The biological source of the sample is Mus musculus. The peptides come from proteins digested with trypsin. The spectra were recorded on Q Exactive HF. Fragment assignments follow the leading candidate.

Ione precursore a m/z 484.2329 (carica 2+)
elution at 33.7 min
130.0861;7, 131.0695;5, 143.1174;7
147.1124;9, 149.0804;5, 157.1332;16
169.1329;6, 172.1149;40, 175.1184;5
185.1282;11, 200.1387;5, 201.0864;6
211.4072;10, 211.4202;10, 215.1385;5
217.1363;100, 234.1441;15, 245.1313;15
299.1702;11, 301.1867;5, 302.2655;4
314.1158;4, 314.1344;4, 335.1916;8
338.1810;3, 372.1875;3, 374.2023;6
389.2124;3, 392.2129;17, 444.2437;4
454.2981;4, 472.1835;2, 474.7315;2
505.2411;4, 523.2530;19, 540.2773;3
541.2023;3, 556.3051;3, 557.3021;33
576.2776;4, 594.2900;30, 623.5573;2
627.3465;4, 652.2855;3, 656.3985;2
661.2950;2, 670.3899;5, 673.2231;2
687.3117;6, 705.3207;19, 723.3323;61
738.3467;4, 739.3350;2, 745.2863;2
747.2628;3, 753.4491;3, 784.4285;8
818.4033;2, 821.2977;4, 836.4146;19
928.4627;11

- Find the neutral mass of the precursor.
  966.451 Da [(m/z − 1.00728) × 2].

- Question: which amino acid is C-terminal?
  That is lysine (K).

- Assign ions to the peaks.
  147.1124 [y1 +K] | 234.1441 [y2 +S] | 335.1916 [y3 +T] | 392.2129 [y4 +G] | 523.2530 [y5 +M] | 594.2900 [y6 +A] | 723.3323 [y7 +E] | 836.4146 [y8 +L] | 245.1313 [b2 +ML] | 130.0861 [y1-17] | 374.2023 [y4-18] | 505.2411 [y5-18] | 576.2776 [y6-18] | 705.3207 [y7-18] | 818.4033 [y8-18] | 217.1363 [a2] | 201.0864 [internal EA]

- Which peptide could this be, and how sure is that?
  1) MLEAMGTSK - confident, 99%

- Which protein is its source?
  Protein FAM32A (Fam32a, Q9CR80), residues 37 to 45.